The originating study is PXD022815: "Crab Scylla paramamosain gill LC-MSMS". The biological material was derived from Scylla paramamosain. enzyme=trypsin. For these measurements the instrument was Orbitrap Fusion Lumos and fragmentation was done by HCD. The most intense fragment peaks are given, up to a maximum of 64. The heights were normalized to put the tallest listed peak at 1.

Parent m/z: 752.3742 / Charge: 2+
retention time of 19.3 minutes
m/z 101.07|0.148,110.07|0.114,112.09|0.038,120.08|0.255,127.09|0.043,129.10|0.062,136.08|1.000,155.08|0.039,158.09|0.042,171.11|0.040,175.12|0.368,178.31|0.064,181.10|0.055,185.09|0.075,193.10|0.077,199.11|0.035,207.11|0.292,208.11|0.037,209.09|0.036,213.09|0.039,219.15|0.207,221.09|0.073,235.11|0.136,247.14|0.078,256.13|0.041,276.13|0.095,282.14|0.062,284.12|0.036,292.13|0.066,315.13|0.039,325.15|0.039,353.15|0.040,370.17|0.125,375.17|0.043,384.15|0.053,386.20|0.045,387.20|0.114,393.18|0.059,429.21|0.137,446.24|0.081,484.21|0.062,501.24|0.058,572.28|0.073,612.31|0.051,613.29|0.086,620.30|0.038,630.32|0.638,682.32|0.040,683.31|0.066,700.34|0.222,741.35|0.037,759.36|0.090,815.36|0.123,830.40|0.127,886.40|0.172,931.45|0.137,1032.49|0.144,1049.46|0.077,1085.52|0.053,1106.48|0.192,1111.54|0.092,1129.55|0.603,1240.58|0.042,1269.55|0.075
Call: VFQPTTAEPSPSSR
P(correct): 99%
Modifications: none | Error: -1.8 ppm | Intensity explained: 49% | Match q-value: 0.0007 | Protein match: Calponin-homology (CH) domain-containing protein (O3P69_019218, A0AAW0SWZ8) | Location: 2518-2531 | Observed mass: 1502.734 Da | Order not shown by the fragments: V1-F2, P9-S10, P11-S13
Ions assigned:
mz,ion
101.07,immonium Q
112.09,immonium R-NH3
120.08,immonium F
158.09,y1-NH3
171.11,internal PT-CO
175.12,y1
181.10,internal PT-H2O
185.09,internal PS
199.11,internal PT
219.15,a2
247.14,b2
276.13,internal FQ
282.14,internal PSP
429.21,y4-NH3
446.24,y4
612.31,y6-H2O
613.29,y6-NH3
620.30,y12-H2O 2+
630.32,y6
741.35,y7-H2O
759.36,y7
830.40,y8
931.45,y9
1032.49,y10
1111.54,y11-H2O
1129.55,y11
1240.58,y12-NH3